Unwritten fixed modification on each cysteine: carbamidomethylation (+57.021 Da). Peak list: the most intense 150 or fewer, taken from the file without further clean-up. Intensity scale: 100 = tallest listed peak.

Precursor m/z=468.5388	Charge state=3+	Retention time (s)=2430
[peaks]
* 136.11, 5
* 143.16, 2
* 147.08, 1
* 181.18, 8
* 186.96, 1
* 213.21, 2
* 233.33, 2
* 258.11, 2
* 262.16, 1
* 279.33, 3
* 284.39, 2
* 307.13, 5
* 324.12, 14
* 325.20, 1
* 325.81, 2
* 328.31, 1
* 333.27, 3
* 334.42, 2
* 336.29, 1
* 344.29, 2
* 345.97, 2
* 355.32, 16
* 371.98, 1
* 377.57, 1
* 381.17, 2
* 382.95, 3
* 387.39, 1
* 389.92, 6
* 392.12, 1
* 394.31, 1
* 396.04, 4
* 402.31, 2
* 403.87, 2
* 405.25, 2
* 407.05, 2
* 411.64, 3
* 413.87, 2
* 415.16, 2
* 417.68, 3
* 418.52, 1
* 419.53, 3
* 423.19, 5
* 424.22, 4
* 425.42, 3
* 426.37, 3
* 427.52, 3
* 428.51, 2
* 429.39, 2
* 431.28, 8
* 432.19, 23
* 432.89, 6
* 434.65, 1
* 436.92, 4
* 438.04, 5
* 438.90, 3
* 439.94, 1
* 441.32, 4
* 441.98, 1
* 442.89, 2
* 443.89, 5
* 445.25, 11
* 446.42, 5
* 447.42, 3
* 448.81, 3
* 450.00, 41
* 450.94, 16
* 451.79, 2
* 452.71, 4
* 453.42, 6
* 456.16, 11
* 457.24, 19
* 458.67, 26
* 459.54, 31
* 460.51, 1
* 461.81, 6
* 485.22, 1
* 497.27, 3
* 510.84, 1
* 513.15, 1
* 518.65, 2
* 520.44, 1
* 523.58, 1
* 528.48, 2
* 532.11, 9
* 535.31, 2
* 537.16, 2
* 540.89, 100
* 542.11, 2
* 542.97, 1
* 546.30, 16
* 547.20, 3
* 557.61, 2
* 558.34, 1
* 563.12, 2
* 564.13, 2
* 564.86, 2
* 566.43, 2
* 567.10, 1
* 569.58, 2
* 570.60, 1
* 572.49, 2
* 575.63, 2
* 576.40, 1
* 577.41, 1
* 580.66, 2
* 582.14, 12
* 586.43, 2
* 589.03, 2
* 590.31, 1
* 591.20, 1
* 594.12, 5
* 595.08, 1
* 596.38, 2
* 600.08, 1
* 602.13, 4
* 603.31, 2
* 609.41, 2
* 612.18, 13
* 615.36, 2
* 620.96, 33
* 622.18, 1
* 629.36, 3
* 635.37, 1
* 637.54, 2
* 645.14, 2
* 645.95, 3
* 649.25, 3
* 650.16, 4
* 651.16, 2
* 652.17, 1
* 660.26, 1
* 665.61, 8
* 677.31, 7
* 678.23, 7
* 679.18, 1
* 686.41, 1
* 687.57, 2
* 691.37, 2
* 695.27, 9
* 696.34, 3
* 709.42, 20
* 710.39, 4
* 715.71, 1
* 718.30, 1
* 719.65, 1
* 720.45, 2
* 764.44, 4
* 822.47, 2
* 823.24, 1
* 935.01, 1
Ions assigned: 431.28 (y3 +FHK) | 546.30 (y4 +D) | 709.42 (y5 +Y) | 355.32 (y5 2+) | 822.47 (y6 +I) | 497.27 (y8 2+ +GN) | 540.89 (y9 2+ +S) | 620.96 (y10 2+ +C) | 324.12 (b2 +YC) | 582.14 (b5 +SGN) | 695.27 (b6 +I) | 677.31 (b6-H2O) | 547.20 (y4 M+1) | 696.34 (b6 M+1) | 710.39 (y5 M+1)
Likeliest peptide: YCSGNIYDFHK
Probability: 99%
Molecular formula: C63H86N16O19S | Calculated monoisotopic mass: 1402.5976 Da | Precursor mass error: -2.1 ppm | Share of listed intensity explained: 33% | Protein: Nucleoporin NUP192 (NUP192, P47054) | Position in protein: 1231-1241 | Stretches of unproven order: G4-N5, F9-K11

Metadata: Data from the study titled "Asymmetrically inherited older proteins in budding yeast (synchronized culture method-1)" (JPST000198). Species: Saccharomyces cerevisiae. Sample details: material: mother cells; treatment: alpha-factor synchronization; time: one cell cycle after G1 release; fraction: fraction 16. The peptides result from digestion with trypsin. Spectra from LTQ Orbitrap. Low-resolution MS/MS; allow 0.5 m/z on fragment masses.